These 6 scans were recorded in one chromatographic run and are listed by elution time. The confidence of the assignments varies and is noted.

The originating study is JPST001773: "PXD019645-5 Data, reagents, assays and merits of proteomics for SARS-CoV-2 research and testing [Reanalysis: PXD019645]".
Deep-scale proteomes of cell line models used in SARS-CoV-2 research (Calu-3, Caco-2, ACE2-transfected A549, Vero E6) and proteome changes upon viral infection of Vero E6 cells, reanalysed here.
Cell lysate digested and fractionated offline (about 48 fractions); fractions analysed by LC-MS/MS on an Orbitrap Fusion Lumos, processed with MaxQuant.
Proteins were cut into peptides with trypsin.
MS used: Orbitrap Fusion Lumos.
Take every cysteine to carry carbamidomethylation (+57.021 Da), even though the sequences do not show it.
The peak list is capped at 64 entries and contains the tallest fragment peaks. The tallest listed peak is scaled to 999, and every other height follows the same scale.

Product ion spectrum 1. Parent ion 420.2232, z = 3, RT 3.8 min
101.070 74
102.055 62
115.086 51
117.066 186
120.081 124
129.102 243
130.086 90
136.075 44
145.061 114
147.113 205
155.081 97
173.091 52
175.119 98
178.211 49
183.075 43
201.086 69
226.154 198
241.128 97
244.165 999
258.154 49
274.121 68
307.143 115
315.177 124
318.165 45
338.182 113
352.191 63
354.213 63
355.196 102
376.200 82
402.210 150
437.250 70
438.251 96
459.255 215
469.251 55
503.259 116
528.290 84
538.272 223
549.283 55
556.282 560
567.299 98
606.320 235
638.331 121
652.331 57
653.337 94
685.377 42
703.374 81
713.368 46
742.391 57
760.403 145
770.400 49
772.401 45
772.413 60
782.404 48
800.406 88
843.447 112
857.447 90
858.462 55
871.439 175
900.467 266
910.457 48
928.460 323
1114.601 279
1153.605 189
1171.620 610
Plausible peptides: {"SGTRPGPFSQPK": "very strong"}
PTMs: none
Chemical formula: C55H87N17O17
Bond coverage: 9 of 11
Observed mass: 1257.648 Da
Order not shown by the fragments: T3-R4, S9-Q10
Fragment annotation:
147.113  y1+
244.165  y2+
459.255  y4+
606.320  y5+
703.374  y6+
352.191  y6++
760.403  y7+
857.447  y8+
1114.601  y10+
1171.620  y11+
145.061  b2+
402.210  b4+
556.282  b6+
653.337  b7+
800.406  b8+
129.102  y1-H2O+
130.086  y1-NH3+
226.154  y2-H2O+
354.213  y3-H2O+
355.196  y3-NH3+
742.391  y7-H2O+
549.283  y10-NH3++
1153.605  y11-H2O+
241.128  b5-H2O++
538.272  b6-H2O+
318.165  b7-H2O++
782.404  b8-H2O+
117.066  a2+
528.290  a6+
772.413  a8+
155.081  int. PG
258.154  int. TR
315.177  int. GTR
101.070  imm(Q)
120.081  imm(F)

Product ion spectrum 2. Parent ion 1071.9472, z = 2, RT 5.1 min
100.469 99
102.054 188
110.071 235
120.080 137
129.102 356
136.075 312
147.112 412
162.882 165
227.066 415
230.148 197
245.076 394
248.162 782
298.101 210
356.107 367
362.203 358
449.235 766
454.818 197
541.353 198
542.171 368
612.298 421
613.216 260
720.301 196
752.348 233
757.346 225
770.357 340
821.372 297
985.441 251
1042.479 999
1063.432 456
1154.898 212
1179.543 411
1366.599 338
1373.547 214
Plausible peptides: {"EDEEGAFGEHGSQGTYSNTK": "very strong"}
PTMs: none
Chemical formula: C88H127N25O38
Bond coverage: 10 of 19
Observed mass: 2141.880 Da
Order not shown by the fragments: E1-D2, E3-E9, S12-Q13, G14-T15
Fragment annotation:
147.112  y1+
248.162  y2+
362.203  y3+
449.235  y4+
612.298  y5+
770.357  y7+
985.441  y9+
1042.479  y10+
1179.543  y11+
245.076  b2+
1373.547  b13+
129.102  y1-H2O+
230.148  y2-H2O+
752.348  y7-H2O+
227.066  b2-H2O+
356.107  b3-H2O+
542.171  b5-H2O+
613.216  b6-H2O+
102.054  a1+
1063.432  parent-NH3++
110.071  imm(H)
120.080  imm(F)
136.075  imm(Y)

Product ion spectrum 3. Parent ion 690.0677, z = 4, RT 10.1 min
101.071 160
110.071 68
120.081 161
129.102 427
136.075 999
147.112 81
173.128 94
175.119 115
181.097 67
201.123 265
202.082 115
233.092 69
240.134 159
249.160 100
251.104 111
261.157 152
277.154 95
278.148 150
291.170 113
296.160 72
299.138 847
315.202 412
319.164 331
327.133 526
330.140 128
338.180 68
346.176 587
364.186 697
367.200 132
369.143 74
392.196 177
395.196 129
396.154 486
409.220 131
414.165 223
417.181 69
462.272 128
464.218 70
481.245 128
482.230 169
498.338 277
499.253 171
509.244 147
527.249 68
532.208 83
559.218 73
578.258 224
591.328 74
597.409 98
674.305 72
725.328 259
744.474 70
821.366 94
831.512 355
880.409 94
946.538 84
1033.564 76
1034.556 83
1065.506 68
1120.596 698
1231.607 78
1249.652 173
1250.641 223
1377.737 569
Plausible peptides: {"SDQLFNGHGGHIMPPTQSQFGEMGGK": "weak"}
Observed mass: 2756.242 Da
Fragment annotation:
147.112  y1+
261.157  y3+
392.196  y4+
578.258  y6+
725.328  y7+
129.102  y1-H2O+
101.071  imm(Q)
110.071  imm(H)
120.081  imm(F)

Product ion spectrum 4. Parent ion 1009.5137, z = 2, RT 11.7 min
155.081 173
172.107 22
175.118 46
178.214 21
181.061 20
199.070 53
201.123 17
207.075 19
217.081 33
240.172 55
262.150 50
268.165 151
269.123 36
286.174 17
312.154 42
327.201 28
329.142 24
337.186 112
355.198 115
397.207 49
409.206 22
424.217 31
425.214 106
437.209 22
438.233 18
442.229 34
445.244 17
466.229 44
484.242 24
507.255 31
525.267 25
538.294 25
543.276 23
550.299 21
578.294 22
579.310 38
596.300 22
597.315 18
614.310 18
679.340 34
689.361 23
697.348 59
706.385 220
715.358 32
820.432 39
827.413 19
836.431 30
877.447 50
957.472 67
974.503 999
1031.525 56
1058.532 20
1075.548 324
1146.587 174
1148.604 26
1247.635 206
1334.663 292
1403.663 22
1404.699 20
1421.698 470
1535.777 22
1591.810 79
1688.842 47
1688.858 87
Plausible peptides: {"ESLPGLSSTATPGNPALYSR": "very strong"}
PTMs: none
Chemical formula: C87H140N24O31
Bond coverage: 17 of 19
Observed mass: 2017.013 Da
Order not shown by the fragments: E1-S2, P15-A16
Fragment annotation:
175.118  y1+
262.150  y2+
425.214  y3+
538.294  y4+
706.385  y6+
820.432  y7+
877.447  y8+
974.503  y9+
1075.548  y10+
1146.587  y11+
1247.635  y12+
1334.663  y13+
1421.698  y14+
1591.810  y16+
1688.858  y17+
217.081  b2+
484.242  b5+
597.315  b6+
689.361  y6-NH3+
957.472  y9-NH3+
1058.532  y10-NH3+
199.070  b2-H2O+
312.154  b3-H2O+
409.206  b4-H2O+
466.229  b5-H2O+
579.310  b6-H2O+
155.081  int. PG
201.123  int. SL
268.165  int. LPG
269.123  int. PGN
355.198  int. SLPG
442.229  int. PGLSS
445.244  int. PALY
543.276  int. PGLSST
550.299  int. PGNPAL

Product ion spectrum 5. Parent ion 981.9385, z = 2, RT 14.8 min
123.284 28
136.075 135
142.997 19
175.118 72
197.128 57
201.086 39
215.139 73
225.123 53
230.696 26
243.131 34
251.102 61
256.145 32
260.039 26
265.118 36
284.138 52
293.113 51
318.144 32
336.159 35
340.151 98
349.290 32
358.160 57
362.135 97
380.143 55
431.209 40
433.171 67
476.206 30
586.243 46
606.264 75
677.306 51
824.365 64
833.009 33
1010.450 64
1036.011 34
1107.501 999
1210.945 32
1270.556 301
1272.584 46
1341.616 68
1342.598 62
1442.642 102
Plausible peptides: {"EIDYTAYPWFAGNMER": "very strong"}
PTMs: none
Chemical formula: C90H123N21O27S
Bond coverage: 11 of 15
Observed mass: 1961.862 Da
Order not shown by the fragments: E1-I2, G12-E15
Fragment annotation:
175.118  y1+
606.264  y5+
677.306  y6+
824.365  y7+
1010.450  y8+
1107.501  y9+
1270.556  y10+
1341.616  y11+
1442.642  y12+
243.131  b2+
358.160  b3+
225.123  b2-H2O+
340.151  b3-H2O+
215.139  a2+
256.145  int. PW-CO
265.118  int. YT
284.138  int. PW
362.135  int. DYT-H2O
380.143  int. DYT
431.209  int. PWF
136.075  imm(Y)

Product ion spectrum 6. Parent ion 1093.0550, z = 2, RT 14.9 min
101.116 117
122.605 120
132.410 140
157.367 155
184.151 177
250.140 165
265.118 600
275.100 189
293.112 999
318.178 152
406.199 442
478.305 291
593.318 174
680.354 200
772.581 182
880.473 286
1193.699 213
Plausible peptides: {"EYLISDTGGQQLSISDAFIK": "strong"}
PTMs: none
Chemical formula: C97H153N23O34
Bond coverage: 6 of 19
Observed mass: 2184.095 Da
Order not shown by the fragments: E1-Y2, I4-L12, S13-I14, A17-K20
Fragment annotation:
478.305  y4+
593.318  y5+
680.354  y6+
880.473  y8+
293.112  b2+
406.199  b3+
275.100  b2-H2O+
265.118  a2+